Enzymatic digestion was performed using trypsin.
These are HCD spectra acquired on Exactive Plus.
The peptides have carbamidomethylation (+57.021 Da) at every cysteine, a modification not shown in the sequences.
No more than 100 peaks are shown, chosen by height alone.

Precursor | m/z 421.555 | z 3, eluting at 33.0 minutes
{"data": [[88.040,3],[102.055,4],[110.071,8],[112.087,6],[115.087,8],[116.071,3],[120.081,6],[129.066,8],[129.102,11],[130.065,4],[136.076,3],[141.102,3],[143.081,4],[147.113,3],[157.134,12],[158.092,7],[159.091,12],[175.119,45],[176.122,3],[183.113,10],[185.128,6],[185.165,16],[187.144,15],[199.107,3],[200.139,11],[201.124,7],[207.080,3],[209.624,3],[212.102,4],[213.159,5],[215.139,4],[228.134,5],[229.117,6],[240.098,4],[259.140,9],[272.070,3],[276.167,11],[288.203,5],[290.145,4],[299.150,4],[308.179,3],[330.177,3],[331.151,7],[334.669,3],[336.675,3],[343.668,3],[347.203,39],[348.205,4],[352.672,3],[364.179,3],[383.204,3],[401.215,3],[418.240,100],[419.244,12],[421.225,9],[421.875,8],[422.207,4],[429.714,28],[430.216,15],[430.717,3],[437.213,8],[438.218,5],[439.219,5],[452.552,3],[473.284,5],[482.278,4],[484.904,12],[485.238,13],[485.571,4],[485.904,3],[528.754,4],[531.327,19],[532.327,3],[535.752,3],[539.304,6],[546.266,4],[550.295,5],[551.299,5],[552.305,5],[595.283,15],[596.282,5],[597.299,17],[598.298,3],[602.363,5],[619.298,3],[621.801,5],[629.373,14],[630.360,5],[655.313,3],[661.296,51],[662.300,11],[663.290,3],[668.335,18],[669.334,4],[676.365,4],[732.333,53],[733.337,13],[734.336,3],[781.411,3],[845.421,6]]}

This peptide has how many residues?
It contains 11 residues.

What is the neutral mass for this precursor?
1261.643 Da, found by subtracting 1.00728 from the m/z and multiplying the difference by 3.

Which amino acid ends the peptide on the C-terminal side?
Arginine, written R.

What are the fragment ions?
88.040: Imm-D | 102.055: Imm-E | 112.087: Imm-R-NH3 | 115.087: internal AA-CO | 143.081: internal AA | 157.134: internal AL-CO | 158.092: y1-NH3 | 175.119: y1 | 176.122: y1 M+1 | 185.128: internal AL | 209.624: y4++ | 259.140: y2-NH3 | 276.167: y2 | 330.177: y3-NH3 | 331.151: b5++ | 347.203: y3 | 348.205: y3 M+1 | 401.215: y4-NH3 | 418.240: y4 | 419.244: y4 M+1 | 531.327: y5 | 532.327: y5 M+1 | 546.266: b4 | 597.299: b5-CH4SO | 598.298: b5-CH4SO M+1 | 602.363: y6 | 661.296: b5 | 662.300: b5 M+1 | 668.335: b6-CH4SO | 669.334: b6-CH4SO M+1 | 732.333: b6 | 733.337: b6 M+1 | 734.336: b6 M+2 | 845.421: b7

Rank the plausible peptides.
M[Oxidation]RIEDALAATR
Assignment confidence: 0.99

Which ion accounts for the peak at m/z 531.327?
Peak at m/z 531.327, assigned y5: the last 5 residues (LAATR), charge 1+.